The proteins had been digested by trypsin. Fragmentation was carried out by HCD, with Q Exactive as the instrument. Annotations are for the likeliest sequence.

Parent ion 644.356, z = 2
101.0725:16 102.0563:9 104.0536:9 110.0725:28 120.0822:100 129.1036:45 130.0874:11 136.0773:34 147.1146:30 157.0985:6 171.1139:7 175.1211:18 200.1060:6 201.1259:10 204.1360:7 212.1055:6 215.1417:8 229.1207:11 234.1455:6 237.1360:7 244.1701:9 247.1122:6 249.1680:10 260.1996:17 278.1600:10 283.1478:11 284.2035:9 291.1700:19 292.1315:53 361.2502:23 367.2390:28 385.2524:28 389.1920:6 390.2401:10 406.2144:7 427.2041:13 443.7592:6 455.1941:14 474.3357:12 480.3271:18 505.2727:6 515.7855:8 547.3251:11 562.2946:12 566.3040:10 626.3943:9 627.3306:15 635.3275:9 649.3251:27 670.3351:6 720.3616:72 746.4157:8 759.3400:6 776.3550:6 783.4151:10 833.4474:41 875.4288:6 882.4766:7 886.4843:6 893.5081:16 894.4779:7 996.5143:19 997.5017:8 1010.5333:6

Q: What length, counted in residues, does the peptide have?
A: Length: 11 residues.

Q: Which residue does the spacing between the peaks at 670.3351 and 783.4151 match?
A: They sit 113.0800 apart, and that matches leucine or isoleucine (L/I) (residue mass 113.0841).

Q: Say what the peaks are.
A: 147.1146 [y1], 406.2144 [y3], 505.2727 [y4], 746.4157 [y6], 893.5081 [y7], 515.7855 [y8^2], 566.3040 [y9^2], 157.0985 [b2], 670.3351 [b6], 783.4151 [b7], 882.4766 [b8], 1010.5333 [b9], 130.0874 [y1-NH3], 389.1920 [y3-NH3], 562.2946 [b10-H2O^2], 129.1036 [a2], 101.0725 [Q immonium], 104.0536 [M immonium], 110.0725 [H immonium], 120.0822 [F immonium]

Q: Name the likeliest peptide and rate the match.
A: GVTHFQLVQMK
How sure: 0.99

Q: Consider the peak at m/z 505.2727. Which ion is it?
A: The peak at m/z 505.2727 is assigned to y4, which represents the last 4 residues (VQMK), charge 1+.

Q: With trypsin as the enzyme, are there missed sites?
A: Count: 0.

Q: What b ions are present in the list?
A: b2, b6, b7, b8 and b9.

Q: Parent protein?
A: Golgi apparatus protein 1 (GLG1, Q92896), residues 737 to 747.